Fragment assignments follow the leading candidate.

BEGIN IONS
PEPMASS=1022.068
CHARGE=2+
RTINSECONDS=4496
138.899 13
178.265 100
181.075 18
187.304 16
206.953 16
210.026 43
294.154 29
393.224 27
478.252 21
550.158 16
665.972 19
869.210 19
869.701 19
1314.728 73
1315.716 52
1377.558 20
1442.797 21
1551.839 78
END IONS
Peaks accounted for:
- y_14, 1551.839
- b_1 +(carb)-H, 181.075
- b_2 +L, 294.154
- b_3 +V, 393.224
Sequences that fit:
1. (carb)-HLVVPNVQTGQLEPLLSR - 0.30

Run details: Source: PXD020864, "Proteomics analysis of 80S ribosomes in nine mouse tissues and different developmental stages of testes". The sample originates from Mus musculus. Sample details: material: kidney; time: adult; extract: 80S ribosome (monosome) proteins. Protein digestion was performed with trypsin. Precursors were fragmented using HCD; instrument: Orbitrap Fusion Lumos.